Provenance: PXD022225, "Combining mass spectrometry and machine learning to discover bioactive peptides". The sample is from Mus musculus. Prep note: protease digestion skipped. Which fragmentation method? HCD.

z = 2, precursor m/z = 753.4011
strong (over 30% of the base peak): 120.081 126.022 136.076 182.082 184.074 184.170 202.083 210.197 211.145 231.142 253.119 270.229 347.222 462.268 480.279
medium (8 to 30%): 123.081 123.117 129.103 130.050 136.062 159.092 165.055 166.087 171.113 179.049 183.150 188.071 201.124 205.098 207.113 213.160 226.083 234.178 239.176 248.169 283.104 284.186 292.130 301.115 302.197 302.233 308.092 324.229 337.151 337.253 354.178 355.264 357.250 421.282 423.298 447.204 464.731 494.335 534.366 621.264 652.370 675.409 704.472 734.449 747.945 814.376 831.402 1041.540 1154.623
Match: SNYGQAPLPLLVAY
Probability correct: 99%
Monoisotopic mass: 1504.7926 Da | Mass error: -3.3 ppm | Bonds covered: 7 of 13 | From protein: Vitamin D-binding protein (Gc, P21614) | Position in protein: 165-178 | Taxon: Mus musculus | Measured neutral mass: 1504.788 Da
Interpreted peaks: 136.08 immonium Y, 182.08 y1, 184.07 b2-18, 202.08 b2, 253.12 y2, 324.23 int LPL, 337.15 a3, 354.18 int GQAP, 421.28 int PLPL, 423.30 int PLLV, 494.34 int PLLVA, 534.37 int PLPLL, 621.26 b6, 675.41 y6, 814.38 b8-17, 831.40 b8, 1041.54 b10, 1154.62 b11